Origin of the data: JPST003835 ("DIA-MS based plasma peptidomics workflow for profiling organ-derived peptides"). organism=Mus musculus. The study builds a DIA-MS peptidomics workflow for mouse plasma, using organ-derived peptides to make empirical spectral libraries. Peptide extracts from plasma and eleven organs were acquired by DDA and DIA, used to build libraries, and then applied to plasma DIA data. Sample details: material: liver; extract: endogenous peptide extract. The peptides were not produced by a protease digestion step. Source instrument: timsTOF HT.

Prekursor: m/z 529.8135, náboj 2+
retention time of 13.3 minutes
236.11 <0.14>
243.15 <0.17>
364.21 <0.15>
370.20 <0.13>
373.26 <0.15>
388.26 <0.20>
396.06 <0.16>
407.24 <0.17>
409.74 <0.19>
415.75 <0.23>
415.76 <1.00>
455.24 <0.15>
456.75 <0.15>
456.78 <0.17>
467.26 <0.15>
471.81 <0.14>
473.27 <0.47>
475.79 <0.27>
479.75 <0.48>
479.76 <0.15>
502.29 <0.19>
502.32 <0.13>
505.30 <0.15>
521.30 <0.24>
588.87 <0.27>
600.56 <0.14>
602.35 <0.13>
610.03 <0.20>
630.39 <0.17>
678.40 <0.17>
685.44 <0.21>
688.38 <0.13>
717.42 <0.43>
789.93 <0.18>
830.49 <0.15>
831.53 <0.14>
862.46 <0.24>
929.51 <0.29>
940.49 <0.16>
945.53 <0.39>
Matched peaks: y3 +KLQ = 388.26 | y4 +N = 502.29 | y5 +K = 630.39 | y6 +S = 717.42 | y7++ +L = 415.76 | y8 +D = 945.53 | y8++ = 473.27 | b8++ = 456.78 | y7-NH3++ = 407.24 | p-NH3++ = 521.30
ID: LDLSKNKLQ (confidence 0.99)
Formula: C46H83N13O15; Theoretical neutral mass: 1057.6132 Da; Share of listed intensity explained: 38%; Bonds covered: 7 of 8; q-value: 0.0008; Protein: Leucine-rich repeat-containing protein 59 (Lrrc59, Q922Q8); Organism: Mus musculus; Measured neutral mass: 1057.612 Da